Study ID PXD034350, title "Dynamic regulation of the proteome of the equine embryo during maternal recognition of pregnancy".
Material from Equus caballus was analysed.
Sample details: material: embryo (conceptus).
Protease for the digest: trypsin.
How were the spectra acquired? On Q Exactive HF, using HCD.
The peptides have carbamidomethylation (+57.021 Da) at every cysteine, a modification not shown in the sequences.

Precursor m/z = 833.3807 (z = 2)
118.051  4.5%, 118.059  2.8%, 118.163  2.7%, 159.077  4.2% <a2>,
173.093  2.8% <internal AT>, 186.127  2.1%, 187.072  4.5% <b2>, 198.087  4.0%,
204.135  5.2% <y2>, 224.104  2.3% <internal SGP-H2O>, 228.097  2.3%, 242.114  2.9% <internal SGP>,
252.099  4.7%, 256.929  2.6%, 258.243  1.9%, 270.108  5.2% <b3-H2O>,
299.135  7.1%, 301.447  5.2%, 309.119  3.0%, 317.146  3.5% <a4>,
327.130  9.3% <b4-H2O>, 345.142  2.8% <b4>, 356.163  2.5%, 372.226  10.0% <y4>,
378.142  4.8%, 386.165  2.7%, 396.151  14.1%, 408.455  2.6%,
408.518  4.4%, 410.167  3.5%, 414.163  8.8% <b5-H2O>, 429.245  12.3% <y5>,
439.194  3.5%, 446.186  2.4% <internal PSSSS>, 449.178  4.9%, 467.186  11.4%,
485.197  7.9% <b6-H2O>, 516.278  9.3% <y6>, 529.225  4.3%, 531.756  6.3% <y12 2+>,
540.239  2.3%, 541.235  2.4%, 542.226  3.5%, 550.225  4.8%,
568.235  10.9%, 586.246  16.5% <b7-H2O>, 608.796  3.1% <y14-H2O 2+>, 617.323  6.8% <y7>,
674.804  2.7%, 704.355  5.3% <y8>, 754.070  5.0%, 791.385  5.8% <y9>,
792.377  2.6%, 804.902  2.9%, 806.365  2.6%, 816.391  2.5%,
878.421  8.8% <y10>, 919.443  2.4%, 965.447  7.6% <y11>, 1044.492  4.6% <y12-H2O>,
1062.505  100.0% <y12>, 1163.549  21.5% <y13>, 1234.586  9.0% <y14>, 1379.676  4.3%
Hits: {"EGTGSATPSSSSTSGPAGK": "99%"}
Chemical formula: C65H108N20O31
Theoretical neutral mass: 1664.7489 Da
Mass error: -1.3 ppm
Explained intensity: 66%
Cleavages seen: 14 of 18
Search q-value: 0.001
Observed mass: 1664.747 Da
Stretches of unproven order: E1-G2, T3-G4, P16-A17, G18-K19